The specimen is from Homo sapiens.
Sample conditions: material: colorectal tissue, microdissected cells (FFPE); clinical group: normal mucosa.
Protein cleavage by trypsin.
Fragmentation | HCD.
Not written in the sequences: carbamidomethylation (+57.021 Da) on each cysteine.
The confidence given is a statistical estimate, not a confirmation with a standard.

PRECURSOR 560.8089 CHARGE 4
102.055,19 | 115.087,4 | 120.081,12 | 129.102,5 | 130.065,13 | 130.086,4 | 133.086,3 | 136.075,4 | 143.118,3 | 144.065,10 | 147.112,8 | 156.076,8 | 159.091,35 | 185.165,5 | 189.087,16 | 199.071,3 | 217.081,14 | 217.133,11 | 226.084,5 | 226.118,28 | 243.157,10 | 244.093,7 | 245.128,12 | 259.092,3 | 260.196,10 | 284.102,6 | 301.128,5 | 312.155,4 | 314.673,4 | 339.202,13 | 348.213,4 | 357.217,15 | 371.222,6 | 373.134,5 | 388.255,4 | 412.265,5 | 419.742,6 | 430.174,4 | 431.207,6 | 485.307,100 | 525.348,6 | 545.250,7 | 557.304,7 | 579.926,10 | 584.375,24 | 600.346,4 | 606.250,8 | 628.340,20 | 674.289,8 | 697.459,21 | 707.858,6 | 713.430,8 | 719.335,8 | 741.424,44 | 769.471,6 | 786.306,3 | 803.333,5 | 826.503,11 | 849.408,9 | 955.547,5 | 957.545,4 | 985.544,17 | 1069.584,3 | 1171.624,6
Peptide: DTIARALPFWNEEIVPQIK
P(correct): 0.99
Other contenders: nothing close
Molecular formula: C104H162N26O29
Calculated mass: 2239.2001 Da
Mass error: +2.8 ppm
Backbone bonds with an ion: 15 of 18
Observed mass: 2239.206 Da
Order not fixed by the main ion series: D1-T2, I3-R5
Assignments:
102.055,19 = imm. E | 115.087,4 = n/a | 120.081,12 = imm. F | 129.102,5 = y1-H2O+ | 130.065,13 = n/a | 130.086,4 = y1-NH3+ | 133.086,3 = n/a | 136.075,4 = n/a | 143.118,3 = n/a | 144.065,10 = n/a | 147.112,8 = y1+ | 156.076,8 = n/a | 159.091,35 = imm. W | 185.165,5 = n/a | 189.087,16 = a2+ | 199.071,3 = b2-H2O+ | 217.081,14 = b2+ | 217.133,11 = internal-PF-CO | 226.084,5 = internal-NE-H2O | 226.118,28 = internal-PQ | 243.157,10 = y4++ | 244.093,7 = internal-NE | 245.128,12 = internal-PF | 259.092,3 = internal-EE | 260.196,10 = y2+ | 284.102,6 = n/a | 301.128,5 = internal-WN | 312.155,4 = b3-H2O+ | 314.673,4 = b6++ | 339.202,13 = internal-PQI | 348.213,4 = n/a | 357.217,15 = n/a | 371.222,6 = n/a | 373.134,5 = internal-NEE | 388.255,4 = y3+ | 412.265,5 = internal-IARA | 419.742,6 = b8++ | 430.174,4 = internal-WNE | 431.207,6 = internal-PFW | 485.307,100 = y4+ | 525.348,6 = n/a | 545.250,7 = internal-PFWN | 557.304,7 = b5+ | 579.926,10 = n/a | 584.375,24 = y5+ | 600.346,4 = a6+ | 606.250,8 = n/a | 628.340,20 = b6+ | 674.289,8 = internal-PFWNE | 697.459,21 = y6+ | 707.858,6 = b12++ | 713.430,8 = a7+ | 719.335,8 = n/a | 741.424,44 = b7+ | 769.471,6 = n/a | 786.306,3 = n/a | 803.333,5 = internal-PFWNEE | 826.503,11 = y7+ | 849.408,9 = n/a | 955.547,5 = y8+ | 957.545,4 = a9+ | 985.544,17 = b9+ | 1069.584,3 = y9+ | 1171.624,6 = b10+